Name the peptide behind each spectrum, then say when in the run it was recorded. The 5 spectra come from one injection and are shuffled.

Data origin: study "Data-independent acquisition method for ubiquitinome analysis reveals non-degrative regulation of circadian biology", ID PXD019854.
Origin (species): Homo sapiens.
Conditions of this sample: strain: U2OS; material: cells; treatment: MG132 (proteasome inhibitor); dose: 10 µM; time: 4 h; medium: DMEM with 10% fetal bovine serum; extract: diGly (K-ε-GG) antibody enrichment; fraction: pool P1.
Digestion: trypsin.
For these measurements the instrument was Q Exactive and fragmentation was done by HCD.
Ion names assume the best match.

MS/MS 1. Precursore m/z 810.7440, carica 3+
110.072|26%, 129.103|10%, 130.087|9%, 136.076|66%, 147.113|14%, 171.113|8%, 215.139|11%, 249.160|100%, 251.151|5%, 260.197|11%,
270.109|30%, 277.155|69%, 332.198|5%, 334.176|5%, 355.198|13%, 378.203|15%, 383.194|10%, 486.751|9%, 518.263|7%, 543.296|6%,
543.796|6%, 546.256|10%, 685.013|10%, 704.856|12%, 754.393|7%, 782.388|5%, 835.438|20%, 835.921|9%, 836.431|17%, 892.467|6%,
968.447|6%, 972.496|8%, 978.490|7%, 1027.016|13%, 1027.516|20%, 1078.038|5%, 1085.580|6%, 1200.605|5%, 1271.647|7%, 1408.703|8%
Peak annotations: 249.16 is a2 | 277.16 is b2 | 136.08 is immonium Y | 270.11 is internal PGD | 110.07 is immonium H | 835.44 is y8 | 1027.52 is y19²⁺ isotope | 378.20 is b3 | 147.11 is y1 | 1027.02 is y19²⁺ | 704.86 is y13²⁺ | 215.14 is internal LT | 260.20 is y2 | 383.19 is internal PGDI | 129.10 is y1-H2O | 685.01 is y19³⁺ | 546.26 is internal PGDIY | 835.92 is y15²⁺ | 486.75 is y9²⁺ | 130.09 is y1-NH3 | 972.50 is y9 | 1408.70 is y13 | 1271.65 is y12 | 754.39 is y14²⁺ | 978.49 is y18²⁺ | 892.47 is y16²⁺ | 543.80 is y10²⁺ isotope | 1085.58 is y10 | 543.30 is y10²⁺ | 251.15 is internal LH | 1200.61 is y11
Top candidate: YLTPGDIYVHADLHGATSC(+57.02)VIK (very high, 99%)
Elution time: 74.5 minutes

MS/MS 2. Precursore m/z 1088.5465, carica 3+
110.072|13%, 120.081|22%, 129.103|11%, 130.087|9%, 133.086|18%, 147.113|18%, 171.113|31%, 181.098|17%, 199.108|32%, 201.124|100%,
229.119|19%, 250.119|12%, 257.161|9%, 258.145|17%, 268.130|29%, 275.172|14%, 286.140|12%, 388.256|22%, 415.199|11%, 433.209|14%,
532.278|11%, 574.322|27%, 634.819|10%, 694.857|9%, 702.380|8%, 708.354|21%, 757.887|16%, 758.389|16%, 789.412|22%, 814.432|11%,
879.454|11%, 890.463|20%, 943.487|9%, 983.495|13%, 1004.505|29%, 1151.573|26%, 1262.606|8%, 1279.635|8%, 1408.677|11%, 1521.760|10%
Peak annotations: 201.12 is a2 | 199.11 is internal PT | 171.11 is internal PT-CO | 1004.51 is y9 | 268.13 is internal PTS-H2O | 574.32 is y5 | 1151.57 is y10 | 388.26 is y3 | 120.08 is immonium F | 789.41 is y7 | 890.46 is y8 | 229.12 is b2 | 147.11 is y1 | 258.15 is y2-NH3 | 181.10 is internal PT-H2O | 275.17 is y2 | 433.21 is internal PTSF | 110.07 is immonium H | 286.14 is internal PTS | 532.28 is internal PTSFV | 1408.68 is y12 | 129.10 is y1-H2O | 1521.76 is y13 | 130.09 is y1-NH3 | 257.16 is y2-H2O | 702.38 is y6 | 1262.61 is y11-NH3 | 1279.64 is y11
Top candidate: DLPTSFVK(+114.04)EIHDFVLEQFNTSQGELQK (very high, 99%)
Elution time: 104.5 minutes

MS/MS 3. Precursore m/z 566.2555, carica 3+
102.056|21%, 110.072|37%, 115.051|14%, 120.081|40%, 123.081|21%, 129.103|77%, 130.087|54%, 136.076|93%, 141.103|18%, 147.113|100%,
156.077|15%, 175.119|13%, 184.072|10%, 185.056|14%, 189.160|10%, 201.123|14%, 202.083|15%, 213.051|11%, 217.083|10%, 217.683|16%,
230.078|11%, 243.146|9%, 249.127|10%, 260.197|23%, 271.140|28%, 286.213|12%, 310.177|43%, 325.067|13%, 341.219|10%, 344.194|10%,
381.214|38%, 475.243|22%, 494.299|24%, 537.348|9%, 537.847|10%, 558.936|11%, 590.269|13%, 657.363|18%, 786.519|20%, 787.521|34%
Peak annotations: 147.11 is y1 | 136.08 is immonium Y | 129.10 is y1-H2O | 130.09 is y1-NH3 | 310.18 is y2 | 381.21 is y3 | 494.30 is y4 | 102.06 is immonium E | 657.36 is y5 | 202.08 is a2 | 230.08 is b2 | 213.05 is b2-NH3
Top candidate: NDEEYM(+15.99)K(+114.04)YLAYK (very high, 99%)
Elution time: 52.0 minutes

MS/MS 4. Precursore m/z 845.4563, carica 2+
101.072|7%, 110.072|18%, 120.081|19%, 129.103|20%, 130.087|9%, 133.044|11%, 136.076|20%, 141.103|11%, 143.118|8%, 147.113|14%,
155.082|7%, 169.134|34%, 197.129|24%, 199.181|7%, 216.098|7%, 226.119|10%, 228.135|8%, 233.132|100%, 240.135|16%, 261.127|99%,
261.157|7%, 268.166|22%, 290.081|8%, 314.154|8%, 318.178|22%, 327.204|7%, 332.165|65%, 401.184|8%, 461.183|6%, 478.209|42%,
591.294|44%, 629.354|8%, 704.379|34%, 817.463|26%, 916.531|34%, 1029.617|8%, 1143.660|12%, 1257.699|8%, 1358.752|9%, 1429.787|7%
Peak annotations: 233.13 is a2 | 261.13 is b2 | 332.17 is b3 | 591.29 is y5 | 478.21 is y4 | 704.38 is y6 | 916.53 is y8 | 817.46 is y7 | 197.13 is b2-CH4SO | 268.17 is b3-CH4SO | 318.18 is y3 | 129.10 is y1-H2O | 147.11 is y1 | 1143.66 is y10 | 133.04 is immonium C(cam) | 130.09 is y1-NH3 | 1358.75 is y12 | 1029.62 is y9 | 401.18 is b4-H2O | 314.15 is b3-H2O | 228.14 is internal NI | 216.10 is internal SQ | 261.16 is y2 | 101.07 is immonium Q | 327.20 is internal NIV | 1429.79 is y13 | 461.18 is y4-NH3
Top candidate: M(+15.99)LASQNIVIILC(+57.02)GNK (very high, 99%)
Elution time: 80.0 minutes

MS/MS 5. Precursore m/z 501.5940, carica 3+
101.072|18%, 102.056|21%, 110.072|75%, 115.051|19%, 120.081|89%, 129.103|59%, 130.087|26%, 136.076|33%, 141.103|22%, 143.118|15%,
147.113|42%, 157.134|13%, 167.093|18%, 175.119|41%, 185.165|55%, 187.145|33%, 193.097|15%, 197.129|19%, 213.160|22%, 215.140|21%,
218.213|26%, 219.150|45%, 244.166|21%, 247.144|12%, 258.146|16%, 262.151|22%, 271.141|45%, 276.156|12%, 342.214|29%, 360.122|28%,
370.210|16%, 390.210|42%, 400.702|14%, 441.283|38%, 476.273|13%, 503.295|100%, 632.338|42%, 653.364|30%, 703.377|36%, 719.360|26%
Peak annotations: 503.30 is y4 | 632.34 is y5 | 390.21 is y3 | 175.12 is y1 | 441.28 is b3 | 703.38 is y6 | 653.36 is b5 | 342.21 is b2 | 360.12 is internal PDM(+15.99) | 262.15 is y2 | 102.06 is immonium E | 101.07 is immonium Q | 400.70 is b6²⁺
Top candidate: VK(+114.04)VPDM(+15.99)AEIQSR (very high, 99%)
Elution time: 37.4 minutes